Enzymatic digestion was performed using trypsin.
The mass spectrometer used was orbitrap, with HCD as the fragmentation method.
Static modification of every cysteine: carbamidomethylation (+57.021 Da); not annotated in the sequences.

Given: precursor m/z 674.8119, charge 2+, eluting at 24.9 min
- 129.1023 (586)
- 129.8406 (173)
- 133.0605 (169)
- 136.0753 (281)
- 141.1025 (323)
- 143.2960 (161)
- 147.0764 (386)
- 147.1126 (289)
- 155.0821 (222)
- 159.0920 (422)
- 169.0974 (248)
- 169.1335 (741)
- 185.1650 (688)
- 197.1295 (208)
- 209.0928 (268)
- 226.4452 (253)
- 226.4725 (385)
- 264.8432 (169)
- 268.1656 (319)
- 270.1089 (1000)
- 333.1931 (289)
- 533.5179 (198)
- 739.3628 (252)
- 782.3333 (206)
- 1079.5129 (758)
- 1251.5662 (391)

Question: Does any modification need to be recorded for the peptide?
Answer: No modifications to list.

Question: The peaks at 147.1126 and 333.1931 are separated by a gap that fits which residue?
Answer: Gap of 186.0805 observed, consistent with residue mass 186.0793 for tryptophan (W).

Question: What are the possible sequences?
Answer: PGDPNETAYAWK (very high, 99%)

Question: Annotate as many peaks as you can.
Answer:
| m/z | ion |
|---|---|
| 147.11 | y1 |
| 333.19 | y2 |
| 1079.51 | y9 |
| 1251.57 | y11 |
| 155.08 | b2 |
| 270.11 | b3 |
| 782.33 | b8 |
| 129.10 | y1-H2O |
| 136.08 | immonium Y |
| 159.09 | immonium W |

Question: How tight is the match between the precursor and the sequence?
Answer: The m/z calculates to 674.8120, so the error is -0.2 ppm.